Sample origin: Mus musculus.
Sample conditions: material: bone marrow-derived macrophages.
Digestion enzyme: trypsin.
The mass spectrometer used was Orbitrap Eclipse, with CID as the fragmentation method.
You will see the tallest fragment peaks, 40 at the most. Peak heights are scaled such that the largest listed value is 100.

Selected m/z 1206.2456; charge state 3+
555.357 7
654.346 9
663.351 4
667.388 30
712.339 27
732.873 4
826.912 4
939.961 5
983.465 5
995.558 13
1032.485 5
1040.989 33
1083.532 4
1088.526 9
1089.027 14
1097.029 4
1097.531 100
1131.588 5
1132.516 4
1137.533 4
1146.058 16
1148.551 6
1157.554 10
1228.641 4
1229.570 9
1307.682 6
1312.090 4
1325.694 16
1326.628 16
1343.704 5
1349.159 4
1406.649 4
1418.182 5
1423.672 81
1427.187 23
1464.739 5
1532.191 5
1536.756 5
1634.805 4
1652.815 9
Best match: [TMTpro]-IHPQSQPQEDTSPESDIPPPPNSS[Phospho]PPGRLQ - moderate / [TMTpro]-IHPQSQPQEDTSPESDIPPPPNS[Phospho]SPPGRLQ - very low
Same sequence; the site is what is uncertain.
Neutral mass: 3615.715 Da
Fragment annotation (best match): 1097.53 is b17++ | 1423.67 is y13 | 1040.99 is b16++ | 667.39 is y6 | 712.34 is y13++ | 1325.69 is y13-H3PO4 | 1326.63 is y12 | 1146.06 is b18++ | 1089.03 is b17-NH3++ | 995.56 is b6 | 1229.57 is y11 | 1652.82 is b12 | 1088.53 is b17-H2O++ | 555.36 is b2 | 1032.49 is b16-NH3++ | 939.96 is b14++ | 1464.74 is b10 | 1131.59 is y11-H3PO4 | 1536.76 is y14 | 1634.81 is b12-H2O | 1228.64 is y12-H3PO4 | 1132.52 is y10 | 826.91 is b12++ | 663.35 is y13-H3PO4++ | 732.87 is b10++ | 1406.65 is y13-NH3